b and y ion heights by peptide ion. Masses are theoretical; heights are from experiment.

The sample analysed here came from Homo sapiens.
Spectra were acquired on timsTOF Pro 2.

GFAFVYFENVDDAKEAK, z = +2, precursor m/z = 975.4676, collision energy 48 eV
423.203:80.4% "b4";475.287:46.1% "y4";522.271:100.0% "b5";546.325:80.4% "y5";661.352:63.7% "y6";685.334:11.8% "b6";776.378:50.0% "y7";832.403:40.2% "b7";875.447:46.1% "y8";961.445:64.7% "b8";
989.490:84.3% "y9";1075.488:75.5% "b9";1118.532:26.5% "y10";1174.557:62.7% "b10";1265.601:60.8% "y11";1428.664:52.0% "y12";1527.733:21.6% "y13"

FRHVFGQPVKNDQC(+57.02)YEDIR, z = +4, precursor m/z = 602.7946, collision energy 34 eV
270.656:85.7% "b4 2+";288.203:51.7% "y2";304.177:34.7% "b2";344.190:61.9% "b5 2+";372.701:51.7% "b6 2+";436.730:100.0% "b7 2+";441.236:25.9% "b3";532.273:56.4% "y4";534.791:71.4% "b9 2+";540.304:46.3% "b4";
670.799:72.1% "y10 2+";687.373:36.7% "b5";695.336:37.4% "y5";713.373:51.0% "b12 2+";720.333:50.3% "y11 2+";744.394:30.6% "b6";768.859:46.9% "y12 2+";832.888:44.2% "y13 2+";855.367:40.8% "y6";857.418:61.2% "b14 2+";
872.453:76.9% "b7";983.425:74.9% "y7";1068.574:34.7% "b9";1098.452:66.7% "y8";1212.495:51.0% "y9"

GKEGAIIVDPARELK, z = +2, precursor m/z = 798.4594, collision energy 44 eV
315.166:84.1% "b3";389.239:100.0% "y3";443.225:45.5% "b5";545.341:58.6% "y4";556.309:74.5% "b6";669.393:26.2% "b7";713.430:86.2% "y6";768.461:21.4% "b8";828.457:57.2% "y7";883.488:53.8% "b9";
927.526:13.8% "y8";1040.610:26.9% "y9";1153.694:29.0% "y10";1281.753:15.2% "y12";1336.722:44.8% "b13";1410.795:46.2% "y13";1449.806:26.9% "b14"

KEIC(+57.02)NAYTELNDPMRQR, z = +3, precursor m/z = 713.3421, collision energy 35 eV
344.190:100.0% "y5 2+";371.229:48.4% "b3";515.267:42.0% "y8 2+";531.260:44.7% "b4";579.788:56.9% "y9 2+";630.312:45.2% "y10 2+";645.302:51.6% "b5";687.372:32.4% "y5";711.843:45.2% "y11 2+";716.340:21.3% "b6";
747.362:51.6% "y12 2+";804.383:47.3% "y13 2+";879.403:38.3% "b7";884.399:97.9% "y14 2+";940.941:60.1% "y15 2+";980.451:18.6% "b8";982.454:44.1% "b16 2+";1005.462:51.6% "y16 2+";1109.493:26.1% "b9";1451.647:17.0% "b12"

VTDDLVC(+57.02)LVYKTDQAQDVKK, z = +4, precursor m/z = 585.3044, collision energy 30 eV
275.208:23.2% "y2";374.276:53.5% "y3";544.261:40.4% "b5";617.362:51.5% "y5";643.330:44.4% "b6";662.349:69.7% "y11 2+";711.883:100.0% "y12 2+";768.425:59.6% "y13 2+";816.457:41.4% "y7";848.440:9.1% "y14 2+";
897.975:69.7% "y15 2+";916.444:72.7% "b8";954.517:65.7% "y16 2+";1032.501:76.8% "b18 2+";1032.532:47.5% "y9";1160.627:27.3% "y10";1323.690:58.6% "y11"

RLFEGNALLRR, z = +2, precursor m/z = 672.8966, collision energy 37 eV
557.388:68.0% "y4";788.405:56.0% "b7";799.490:78.7% "y7";901.489:57.3% "b8";1170.674:100.0% "b10";1188.685:73.3% "y10"

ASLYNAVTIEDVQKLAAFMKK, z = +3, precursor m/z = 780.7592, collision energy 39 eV
272.160:59.5% "b3";435.224:39.0% "b4";549.267:46.0% "b5";582.352:25.5% "y10 2+";620.304:23.0% "b6";624.354:27.0% "y5";695.391:17.5% "y6";704.387:29.0% "y12 2+";719.372:29.5% "b7";760.929:37.5% "y13 2+";
808.475:40.0% "y7";811.453:100.0% "y14 2+";860.987:32.0% "y15 2+";896.505:35.0% "y16 2+";933.504:26.0% "b9";936.570:21.0% "y8";953.527:65.5% "y17 2+";1035.059:33.0% "y18 2+";1064.629:28.0% "y9";1091.601:13.0% "y19 2+";
1135.117:31.0% "y20 2+";1278.724:10.0% "y11";1407.766:19.5% "y12";1621.898:12.5% "y14"

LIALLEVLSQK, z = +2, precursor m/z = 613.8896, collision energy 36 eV
227.175:16.7% "b2";275.171:7.6% "y2";298.213:29.9% "b3";362.203:40.0% "y3";411.297:22.8% "b4";475.287:29.3% "y4";524.381:5.3% "b5";574.356:45.4% "y5";653.423:12.9% "b6";703.398:45.2% "y6";
752.492:6.6% "b7";816.483:30.6% "y7";865.576:3.7% "b8";929.567:21.5% "y8";952.608:1.4% "b9";1000.604:100.0% "y9";1080.666:4.6% "b10";1113.688:16.5% "y10"

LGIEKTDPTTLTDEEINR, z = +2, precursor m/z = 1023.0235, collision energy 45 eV
413.239:100.0% "b4";541.334:26.7% "b5";642.382:84.8% "b6";660.331:62.8% "y5";757.409:84.8% "b7"

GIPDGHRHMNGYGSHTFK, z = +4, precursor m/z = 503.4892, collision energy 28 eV
395.229:46.4% "y3";532.288:79.4% "y4";619.320:100.0% "y5";639.788:68.8% "y11 2+";676.341:42.8% "y6";872.392:55.4% "y15 2+";896.426:53.6% "y8";1010.469:50.0% "y9"